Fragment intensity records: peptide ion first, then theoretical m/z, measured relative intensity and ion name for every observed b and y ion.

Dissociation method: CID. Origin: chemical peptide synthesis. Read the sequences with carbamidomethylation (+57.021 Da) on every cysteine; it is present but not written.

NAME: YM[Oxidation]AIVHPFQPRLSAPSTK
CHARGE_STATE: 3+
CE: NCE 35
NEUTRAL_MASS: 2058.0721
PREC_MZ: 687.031
m/z,Rel. Int. (%),annotation
248.160,1,y2
252.145,1,y5++
311.106,9,b2
335.193,1,y3
352.203,1,y7++
366.181,1,b6++
382.143,12,b3
430.253,2,y8++
432.245,3,y4
478.780,4,y9++
488.241,2,b8++
495.227,7,b4
503.282,2,y5
542.809,3,y10++
552.271,3,b9++
590.314,2,y6
594.296,12,b5
600.797,5,b10++
616.343,5,y11++
664.870,52,y12++
703.398,4,y7
731.354,11,b6
733.399,49,y13++
735.390,3,b12++
778.906,4,b13++
782.933,70,y14++
814.424,6,b14++
828.407,3,b7
839.475,31,y15++
859.500,4,y8
862.951,3,b15++
874.994,100,y16++
906.467,10,b16++
948.512,4,y17++
956.552,9,y9
956.991,9,b17++
975.476,2,b8
1084.611,3,y10
1103.534,1,b9
1200.587,1,b10
1231.679,3,y11
1328.732,6,y12
1356.688,1,b11
1465.791,1,y13
1564.859,1,y14

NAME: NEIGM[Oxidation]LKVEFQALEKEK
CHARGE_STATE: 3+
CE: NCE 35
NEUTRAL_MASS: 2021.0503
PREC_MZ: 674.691
m/z,Rel. Int. (%),annotation
202.629,1,y3++
244.093,11,b2
267.150,1,y4++
276.155,2,y2
323.692,1,y5++
357.177,11,b3
359.211,1,y6++
401.710,1,b7++
404.250,7,y3
414.198,3,b4
423.240,1,y7++
451.244,1,b8++
496.774,7,y8++
533.293,4,y4
561.234,3,b5
561.295,3,y9++
589.300,1,b10++
610.830,4,y10++
646.377,10,y5
653.329,40,b11++
688.848,2,b12++
717.414,11,y6
731.419,5,y12++
745.390,1,b13++
802.413,8,b7
804.937,3,y13++
809.911,2,b14++
833.448,96,y14++
845.473,4,y7
889.990,100,y15++
901.481,2,b8
938.480,6,b16++
954.511,2,y16++
992.541,4,y8
1030.524,3,b9
1121.584,1,y9
1177.592,1,b10
1220.652,1,y10
1305.651,1,b11
1348.747,1,y11
1376.688,1,b12
1489.772,1,b13

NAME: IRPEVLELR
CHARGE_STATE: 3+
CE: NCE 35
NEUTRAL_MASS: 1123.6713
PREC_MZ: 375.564
m/z,Rel. Int. (%),annotation
144.605,1,y2++
175.119,3,y1
209.126,2,y3++
248.648,3,b4++
265.668,66,y4++
270.192,6,b2
288.203,26,y2
298.182,45,b5++
315.203,6,y5++
354.724,81,b6++
367.245,1,b3
417.246,100,y3
419.245,32,b7++
428.250,16,y7++
475.787,2,b8++
496.288,24,b4
506.301,2,y8++
530.330,50,y4
595.356,67,b5
629.398,2,y5
708.440,5,b6
837.483,1,b7
855.493,1,y7